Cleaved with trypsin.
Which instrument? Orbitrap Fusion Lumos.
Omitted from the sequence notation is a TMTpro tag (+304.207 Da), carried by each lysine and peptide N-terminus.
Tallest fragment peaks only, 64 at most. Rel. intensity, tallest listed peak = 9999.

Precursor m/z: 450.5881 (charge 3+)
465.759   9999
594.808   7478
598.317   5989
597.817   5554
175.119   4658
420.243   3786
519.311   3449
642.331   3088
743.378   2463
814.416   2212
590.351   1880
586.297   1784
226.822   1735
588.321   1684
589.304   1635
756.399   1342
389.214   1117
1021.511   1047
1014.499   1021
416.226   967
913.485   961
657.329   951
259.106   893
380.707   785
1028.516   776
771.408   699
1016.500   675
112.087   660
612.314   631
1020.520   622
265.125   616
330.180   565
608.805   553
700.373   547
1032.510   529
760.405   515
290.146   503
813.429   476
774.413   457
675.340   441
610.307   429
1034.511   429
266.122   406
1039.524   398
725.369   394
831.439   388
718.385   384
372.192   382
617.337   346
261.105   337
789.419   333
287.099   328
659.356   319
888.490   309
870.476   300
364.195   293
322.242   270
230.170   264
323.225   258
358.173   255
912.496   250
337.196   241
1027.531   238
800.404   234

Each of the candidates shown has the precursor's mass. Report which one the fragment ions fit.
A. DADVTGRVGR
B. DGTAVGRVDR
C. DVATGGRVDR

Final answer: C, DVATGGRVDR. Counting the matched b and y ions gives 4 for A, 6 for B and 14 for C.

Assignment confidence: 99%
Fragment annotation: 465.759 [y9^2], 175.119 [y1], 420.243 [b1], 519.311 [b2], 642.331 [y6-NH3], 743.378 [y7-NH3], 814.416 [y8-NH3], 590.351 [b3], 588.321 [b9^2], 389.214 [y3], 416.226 [y8^2], 913.485 [y9-NH3], 380.707 [y7^2], 112.087 [imm(R-NH3)], 330.180 [y6^2], 760.405 [y7], 290.146 [y2], 813.429 [y8-H2O], 831.439 [y8], 372.192 [y3-NH3], 659.356 [y6], 912.496 [y9-H2O]